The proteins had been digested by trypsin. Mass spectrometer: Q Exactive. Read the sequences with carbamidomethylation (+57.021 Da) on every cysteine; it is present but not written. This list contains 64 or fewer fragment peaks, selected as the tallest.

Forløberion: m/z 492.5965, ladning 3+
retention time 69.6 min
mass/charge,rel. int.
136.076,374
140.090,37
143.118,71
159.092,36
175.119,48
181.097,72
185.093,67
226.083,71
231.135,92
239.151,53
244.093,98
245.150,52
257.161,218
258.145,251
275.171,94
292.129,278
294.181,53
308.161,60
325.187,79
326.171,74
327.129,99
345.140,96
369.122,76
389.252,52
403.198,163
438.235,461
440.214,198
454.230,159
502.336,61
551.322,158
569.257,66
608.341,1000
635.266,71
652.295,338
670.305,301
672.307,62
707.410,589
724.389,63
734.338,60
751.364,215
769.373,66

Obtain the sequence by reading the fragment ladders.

Precursor at m/z 492.5965 and 3+, hence neutral mass 1474.768 Da.

y-ion ladder, read starting at the C-terminus, from H2O plus a proton (19.018):
y2 275.171: +256.153 = maybe K + Q; order not shown
y3 438.235: +163.064 = Y
y4 551.322: +113.087 = L/I
y5 608.341: +57.019 = G
y6 707.410: +99.069 = V
How far from the last y ion to MH+? 768.36 = a gap, not read here

From a start of one proton (1.007), the b ions read from the N-terminal end:
b 326.171: +325.164 = a gap, not read here
b 440.214: +114.043 = N
b 569.257: +129.043 = E
b 670.305: +101.048 = T
b 769.373: +99.068 = V

Partial sequence: [gap 325.164]NETVVGLY[gap 256.153]. L stands for leucine or isoleucine, which have the same mass.

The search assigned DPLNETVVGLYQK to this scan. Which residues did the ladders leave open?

DPL weighs 325.164, for the gap of 325.164.
QK weighs 256.154, for the gap of 256.153.
Whole peptide: calculated 1474.767 Da, measured 1474.768.

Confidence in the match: secure
Marked peaks: 275.17 (y2), 438.24 (y3), 551.32 (y4), 608.34 (y5), 707.41 (y6), 326.17 (b3), 440.21 (b4), 569.26 (b5), 670.31 (b6), 769.37 (b7), 257.16 (y2-H2O), 258.15 (y2-NH3), 308.16 (b3-H2O), 652.30 (b6-H2O), 751.36 (b7-H2O), 185.09 (a2), 226.08 (int. NE-H2O), 244.09 (int. NE), 292.13 (int. YQ), 325.19 (int. PLN), 327.13 (int. NET-H2O), 345.14 (int. NET), 454.23 (int. PLNE), 136.08 (immonium Y)